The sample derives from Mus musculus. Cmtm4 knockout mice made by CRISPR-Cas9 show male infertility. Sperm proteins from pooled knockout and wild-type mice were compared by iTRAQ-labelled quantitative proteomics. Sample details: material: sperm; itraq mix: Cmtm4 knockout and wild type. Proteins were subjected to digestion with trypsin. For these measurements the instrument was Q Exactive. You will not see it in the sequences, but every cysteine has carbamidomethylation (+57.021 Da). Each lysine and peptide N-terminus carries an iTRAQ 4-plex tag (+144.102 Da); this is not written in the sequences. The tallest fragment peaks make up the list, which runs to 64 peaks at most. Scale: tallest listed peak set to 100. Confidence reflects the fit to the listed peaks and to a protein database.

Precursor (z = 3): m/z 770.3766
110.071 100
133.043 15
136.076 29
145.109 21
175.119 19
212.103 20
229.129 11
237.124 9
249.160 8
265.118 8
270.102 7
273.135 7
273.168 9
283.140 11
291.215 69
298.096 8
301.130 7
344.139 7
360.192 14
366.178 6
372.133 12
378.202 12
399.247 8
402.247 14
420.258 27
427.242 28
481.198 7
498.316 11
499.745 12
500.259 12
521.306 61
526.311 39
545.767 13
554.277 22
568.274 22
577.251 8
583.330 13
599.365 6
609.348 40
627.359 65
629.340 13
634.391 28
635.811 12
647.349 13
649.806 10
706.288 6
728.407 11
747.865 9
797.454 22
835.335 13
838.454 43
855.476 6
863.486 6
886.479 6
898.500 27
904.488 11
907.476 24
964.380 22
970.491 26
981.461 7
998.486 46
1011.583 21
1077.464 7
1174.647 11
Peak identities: y1 (175.119) | y4 (577.251) | y5 (706.288) | y6 (835.335) | y7 (964.380) | y8 (1077.464) | b1 (273.168) | b5 (647.349) | b8 (904.488) | b5-H2O (629.340) | b6-H2O (728.407) | b8-H2O (886.479) | imm. C(cam) (133.043) | tag ion (145.109)
Top hit: QLSSSVTGLTNIEEENCQR, 90%
Molecular formula: C90[13C]3H157N28[15N]O37S
Calculated monoisotopic mass: 2308.1087 Da
Mass error: -0.3 ppm
Matched intensity: 14%
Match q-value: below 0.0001
Protein: Ras GTPase-activating-like protein IQGAP1 (Iqgap1, Q9JKF1)
Location: 478-496
Taxon: Mus musculus
Observed mass: 2308.108 Da